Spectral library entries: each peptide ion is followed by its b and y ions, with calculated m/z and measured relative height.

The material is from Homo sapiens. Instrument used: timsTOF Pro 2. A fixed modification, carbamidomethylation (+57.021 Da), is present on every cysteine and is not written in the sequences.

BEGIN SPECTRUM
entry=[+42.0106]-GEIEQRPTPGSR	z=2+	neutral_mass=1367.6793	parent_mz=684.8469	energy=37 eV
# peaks
614.326, 100 y6+
342.166, 96 b3+
517.273, 75 y5+
1194.575, 68 b11+
953.469, 58 b8+
852.421, 36 b7+
755.368, 17 b6+
END SPECTRUM

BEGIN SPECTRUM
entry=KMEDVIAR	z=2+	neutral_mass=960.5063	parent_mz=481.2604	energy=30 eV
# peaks
458.309, 100 y4+
389.185, 77 b3+
702.378, 75 y6+
260.143, 65 b2+
833.419, 52 y7+
573.336, 36 y5+
787.402, 34 b7+
603.281, 32 b5+
504.212, 20 b4+
END SPECTRUM

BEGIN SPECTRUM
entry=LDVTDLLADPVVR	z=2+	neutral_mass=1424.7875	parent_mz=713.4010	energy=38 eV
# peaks
470.309, 100 y4+
769.457, 84 y7+
656.373, 81 y6+
657.345, 69 b6+
229.118, 67 b2+
841.467, 59 b8+
997.568, 54 y9+
956.494, 43 b9+
585.336, 41 y5+
328.187, 41 b3+
882.541, 38 y8+
544.261, 38 b5+
770.429, 32 b7+
429.234, 30 b4+
1197.684, 22 y11+
1312.711, 21 y12+
1098.615, 14 y10+
END SPECTRUM

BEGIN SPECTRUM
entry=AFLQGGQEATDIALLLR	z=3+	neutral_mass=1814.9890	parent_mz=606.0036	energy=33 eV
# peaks
914.567, 100 y8+
985.604, 85 y9+
514.371, 71 y4+
585.408, 65 y5+
702.357, 53 b7+
288.203, 47 y2+
401.287, 47 y3+
698.492, 39 y6+
460.255, 37 b4+
813.519, 35 y7+
1118.511, 34 b11+
831.400, 33 b8+
574.298, 31 b6+
332.197, 25 b3+
1114.647, 25 y10+
1231.595, 19 b12+
902.437, 18 b9+
1356.748, 13 y13+
1299.727, 12 y12+
END SPECTRUM

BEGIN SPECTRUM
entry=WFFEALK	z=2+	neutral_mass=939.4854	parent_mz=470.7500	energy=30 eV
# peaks
754.413, 100 y6+
460.277, 64 y4+
607.345, 64 y5+
260.197, 63 y2+
331.234, 55 y3+
794.387, 50 b6+
END SPECTRUM

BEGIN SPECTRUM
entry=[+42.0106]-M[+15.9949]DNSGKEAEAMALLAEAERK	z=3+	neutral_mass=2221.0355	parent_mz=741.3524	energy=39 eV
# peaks
647.258, 100 b12++
352.190, 51 y6++
546.219, 49 b10++
611.739, 45 b11++
465.274, 44 y8++
902.467, 41 y17++
1017.002, 41 y19++
510.701, 40 b9++
1091.431, 40 b10+
500.793, 39 y9++
408.732, 38 y7++
432.257, 38 y3+
816.457, 38 y7+
632.336, 37 y5+
1222.471, 34 b11+
1293.509, 34 b12+
1020.394, 31 b9+
1402.736, 30 y13+
858.951, 28 y16++
703.373, 28 y6+
566.313, 26 y10++
601.832, 26 y11++
1406.593, 26 b13+
891.351, 25 b8+
929.541, 23 y8+
506.155, 20 b4+
1202.656, 17 y11+
1000.579, 15 y9+
503.294, 15 y4+
766.393, 14 y14++
830.440, 5 y15++
END SPECTRUM

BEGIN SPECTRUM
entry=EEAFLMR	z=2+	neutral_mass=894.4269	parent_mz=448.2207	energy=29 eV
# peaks
766.392, 100 y6+
306.159, 75 y2+
419.243, 64 y3+
566.312, 58 y4+
637.349, 44 y5+
END SPECTRUM

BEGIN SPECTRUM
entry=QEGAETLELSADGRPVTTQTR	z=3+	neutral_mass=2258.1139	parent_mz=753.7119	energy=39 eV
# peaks
872.963, 100 y16++
644.834, 98 y12++
508.286, 76 y9++
937.484, 74 y17++
386.167, 64 b4+
765.897, 59 y14++
1001.514, 57 y19++
973.003, 54 y18++
729.341, 49 b7+
701.376, 45 y13++
1066.035, 44 y20++
822.439, 43 y15++
1015.564, 37 y9+
802.442, 35 y7+
971.468, 29 b9+
928.455, 21 b18++
1058.500, 21 b10+
END SPECTRUM